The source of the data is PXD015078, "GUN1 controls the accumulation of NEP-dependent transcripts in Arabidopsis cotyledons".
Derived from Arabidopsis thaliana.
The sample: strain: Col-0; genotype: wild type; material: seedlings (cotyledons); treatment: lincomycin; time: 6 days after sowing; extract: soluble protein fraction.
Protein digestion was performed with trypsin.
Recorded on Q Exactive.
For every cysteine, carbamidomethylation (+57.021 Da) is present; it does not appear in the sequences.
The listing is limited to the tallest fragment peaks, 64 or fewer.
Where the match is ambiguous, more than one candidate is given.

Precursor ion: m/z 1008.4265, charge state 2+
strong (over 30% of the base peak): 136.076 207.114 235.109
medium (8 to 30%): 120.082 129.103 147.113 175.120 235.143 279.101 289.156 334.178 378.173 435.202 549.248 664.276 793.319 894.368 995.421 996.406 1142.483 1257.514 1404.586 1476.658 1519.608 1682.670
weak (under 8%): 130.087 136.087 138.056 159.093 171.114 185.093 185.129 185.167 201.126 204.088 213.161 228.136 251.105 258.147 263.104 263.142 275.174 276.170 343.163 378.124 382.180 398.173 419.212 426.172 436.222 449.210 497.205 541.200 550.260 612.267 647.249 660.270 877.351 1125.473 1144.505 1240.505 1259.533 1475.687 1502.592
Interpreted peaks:
- 147.11: y1 +K
- 275.17: y2 +Q
- 435.20: y3 +C
- 549.25: y4 +N
- 664.28: y5 +D
- 793.32: y6 +E
- 894.37: y7 +T
- 995.42: y8 +T
- 1142.48: y9 +F
- 1257.51: y10 +D
- 1404.59: y11 +F
- 1519.61: y12 +D
- 1682.67: y13 +Y
- 235.11: b2 +YA
- 334.18: b3 +V
- 612.27: b5 +YD
- 129.10: y1-H2O
- 130.09: y1-NH3
- 258.15: y2-NH3
- 647.25: y5-NH3
- 1502.59: y12-NH3
- 207.11: a2
- 171.11: int(AV)
- 235.14: int(VY-CO)
- 251.11: int(YD-CO)
- 263.10: int(DF)
- 263.14: int(VY)
- 279.10: int(YD)
- 541.20: int(YDFD)
- 120.08: imm F
- 136.08: imm Y
Interpretation: YAVYDFDFTTEDNCQK - very high, 99%
Theoretical neutral mass: 2014.8255 Da | Mass error: +6.4 ppm | Intensity explained: 78% | Bonds covered: 14 of 15 | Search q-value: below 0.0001 | Measured neutral mass: 2014.838 Da | Order not shown by the fragments: Y1-A2